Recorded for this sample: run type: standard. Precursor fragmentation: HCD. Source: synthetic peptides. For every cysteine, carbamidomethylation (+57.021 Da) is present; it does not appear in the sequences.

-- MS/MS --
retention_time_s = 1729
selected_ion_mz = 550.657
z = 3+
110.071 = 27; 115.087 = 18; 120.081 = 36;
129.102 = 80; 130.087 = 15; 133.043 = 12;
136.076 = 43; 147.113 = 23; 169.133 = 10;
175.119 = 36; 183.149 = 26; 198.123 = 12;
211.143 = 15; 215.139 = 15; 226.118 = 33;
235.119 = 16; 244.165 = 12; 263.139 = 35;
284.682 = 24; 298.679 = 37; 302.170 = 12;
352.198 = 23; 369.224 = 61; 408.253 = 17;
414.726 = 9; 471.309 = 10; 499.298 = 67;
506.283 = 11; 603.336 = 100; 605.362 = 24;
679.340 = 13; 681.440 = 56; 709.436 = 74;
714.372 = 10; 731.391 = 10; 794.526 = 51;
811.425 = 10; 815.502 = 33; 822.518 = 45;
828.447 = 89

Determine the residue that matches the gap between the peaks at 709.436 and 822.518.
Delta = 113.082; match: leucine or isoleucine (L/I) (residue mass 113.084).

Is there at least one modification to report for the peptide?
Modifications to report: none.

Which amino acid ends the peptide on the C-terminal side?
Arginine (R).

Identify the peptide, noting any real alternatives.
{"VRSGVPILPQPHPPR": "99%"}

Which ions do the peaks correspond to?
  175.12 y1+
  369.22 y3+
  506.28 y4+
  603.34 y5+
  302.17 y5++
  731.39 y6+
  828.45 y7+
  414.73 y7++
  499.30 b5+
  298.68 b6++
  709.44 b7+
  822.52 b8+
  352.20 y3-NH3+
  714.37 y6-NH3+
  811.43 y7-NH3+
  120.08 b2-NH3++
  681.44 a7+
  794.53 a8+
  183.15 int. PI-CO
  198.12 int. PQ-CO
  211.14 int. PI
  226.12 int. PQ
  235.12 int. PH
  110.07 imm H

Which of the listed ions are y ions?
y1, y3, y4, y5, y6 and y7.

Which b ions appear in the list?
b5, b6, b7 and b8.